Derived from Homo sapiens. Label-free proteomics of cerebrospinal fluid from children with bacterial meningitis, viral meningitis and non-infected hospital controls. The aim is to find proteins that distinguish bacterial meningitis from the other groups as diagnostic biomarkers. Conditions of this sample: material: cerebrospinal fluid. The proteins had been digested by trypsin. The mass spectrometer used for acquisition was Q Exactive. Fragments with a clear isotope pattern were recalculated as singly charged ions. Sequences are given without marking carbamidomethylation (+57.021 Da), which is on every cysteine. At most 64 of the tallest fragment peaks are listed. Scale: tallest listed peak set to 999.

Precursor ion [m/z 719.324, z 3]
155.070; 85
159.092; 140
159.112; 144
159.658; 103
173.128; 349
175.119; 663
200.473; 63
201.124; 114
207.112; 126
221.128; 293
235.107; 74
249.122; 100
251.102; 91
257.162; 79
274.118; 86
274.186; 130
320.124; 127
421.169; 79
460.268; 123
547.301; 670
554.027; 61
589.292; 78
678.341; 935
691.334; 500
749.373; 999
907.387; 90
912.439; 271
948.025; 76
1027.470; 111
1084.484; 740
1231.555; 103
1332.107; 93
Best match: LSCTASGFTFGDYAMSWVR (prob. 0.99)
Modified residues: only the fixed ones
Molecular formula: C96H138N24O29S2
Monoisotopic mass: 2154.9503 Da
Share of listed intensity explained: 83%
Cleavages seen: 11 of 18
From protein: Immunoglobulin heavy variable 3-49 (IGHV3-49, A0A0A0MS15)
Position in protein: 39-57
Neutral mass: 2154.950 Da
Explained peaks: y6 749.373 | y5 678.341 | y9 1084.484 | y4 547.301 | y1 175.119 | a2 173.128 | FT-CO internal 221.128 | y7 912.439 | imm W 159.092 | y2 274.186 | FGD internal 320.124 | YA-CO internal 207.112 | y3 460.268 | b2 201.124 | y8 1027.470 | y10 1231.555 | FT internal 249.122 | b9-H2O 907.387 | SW internal 274.118 | TFGD internal 421.169 | y2-NH3 257.162 | YA internal 235.107